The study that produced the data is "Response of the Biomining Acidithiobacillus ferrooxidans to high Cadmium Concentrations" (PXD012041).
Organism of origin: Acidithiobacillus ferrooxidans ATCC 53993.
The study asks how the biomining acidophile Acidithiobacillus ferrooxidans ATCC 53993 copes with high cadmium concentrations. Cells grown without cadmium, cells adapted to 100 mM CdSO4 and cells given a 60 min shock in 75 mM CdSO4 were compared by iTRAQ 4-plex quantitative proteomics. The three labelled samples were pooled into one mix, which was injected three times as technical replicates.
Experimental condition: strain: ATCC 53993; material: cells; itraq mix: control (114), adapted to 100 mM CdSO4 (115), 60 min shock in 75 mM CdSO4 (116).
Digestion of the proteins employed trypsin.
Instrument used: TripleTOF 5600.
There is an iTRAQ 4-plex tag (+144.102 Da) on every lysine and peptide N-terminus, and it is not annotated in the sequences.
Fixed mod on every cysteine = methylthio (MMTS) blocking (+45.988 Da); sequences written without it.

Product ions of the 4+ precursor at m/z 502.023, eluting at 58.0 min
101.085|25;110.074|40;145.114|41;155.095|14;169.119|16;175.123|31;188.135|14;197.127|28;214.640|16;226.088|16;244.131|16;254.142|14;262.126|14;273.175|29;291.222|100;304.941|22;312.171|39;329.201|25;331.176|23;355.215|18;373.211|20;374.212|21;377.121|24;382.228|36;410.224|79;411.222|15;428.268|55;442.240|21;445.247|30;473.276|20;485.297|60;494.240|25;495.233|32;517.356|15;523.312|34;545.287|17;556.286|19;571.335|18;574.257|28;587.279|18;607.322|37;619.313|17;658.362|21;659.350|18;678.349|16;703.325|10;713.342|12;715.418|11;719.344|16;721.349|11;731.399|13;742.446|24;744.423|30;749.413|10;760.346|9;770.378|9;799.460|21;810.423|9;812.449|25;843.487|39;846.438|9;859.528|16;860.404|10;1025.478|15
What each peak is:
  428.268 y2 +HK
  214.640 y2++
  485.297 y3 +G
  731.399 y5 +M[Oxidation]V
  410.224 b2 +QH
  523.312 b3 +I
  382.228 a2
  110.074 imm. H
Assignment: QHIPVVVNENM[Oxidation]VGHK [90%]
Modifications: oxidation on M11
Elemental formula: C82[13C]6H145N25[15N]2O24S
Theoretical neutral mass: 2004.0819 Da
Explained intensity: 22%
Species: Acidithiobacillus ferrooxidans
Measured neutral mass: 2004.063 Da
Order not fixed by the main ion series: Q1-H2, P4-N10, M11-V12, H14-K15